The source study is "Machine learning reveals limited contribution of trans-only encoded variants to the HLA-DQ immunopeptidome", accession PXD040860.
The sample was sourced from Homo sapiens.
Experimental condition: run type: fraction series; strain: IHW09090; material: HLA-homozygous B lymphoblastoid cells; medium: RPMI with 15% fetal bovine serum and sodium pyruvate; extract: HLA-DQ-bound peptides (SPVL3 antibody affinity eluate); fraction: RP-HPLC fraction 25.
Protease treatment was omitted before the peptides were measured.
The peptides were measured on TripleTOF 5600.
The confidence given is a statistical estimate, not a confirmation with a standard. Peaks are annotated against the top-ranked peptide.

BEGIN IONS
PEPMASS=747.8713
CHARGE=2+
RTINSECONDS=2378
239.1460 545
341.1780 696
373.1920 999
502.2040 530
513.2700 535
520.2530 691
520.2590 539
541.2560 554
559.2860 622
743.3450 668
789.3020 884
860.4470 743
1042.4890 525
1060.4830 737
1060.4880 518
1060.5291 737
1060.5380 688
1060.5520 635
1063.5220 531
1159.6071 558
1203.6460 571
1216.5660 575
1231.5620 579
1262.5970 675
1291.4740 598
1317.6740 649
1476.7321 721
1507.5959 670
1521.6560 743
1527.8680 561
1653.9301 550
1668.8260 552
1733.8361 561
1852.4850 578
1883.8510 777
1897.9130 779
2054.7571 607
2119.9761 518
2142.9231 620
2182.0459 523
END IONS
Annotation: 520.2530 is b4, 860.4470 is b8, 1060.5291 is b10, 1159.6071 is b11, 1262.5970 is b12, 743.3450 is b7-H2O, 1042.4890 is b10-H2O
Top candidate: FPFQPGSVAEVCIT
P(correct): 0.90
Modified residues: none
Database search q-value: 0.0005
From protein: Galectin-1 (LGALS1, P09382)
Organism: Homo sapiens
Neutral mass: 1493.728 Da
Order not shown by the fragments: F1-Q4, P5-V8, A9-E10, I13-T14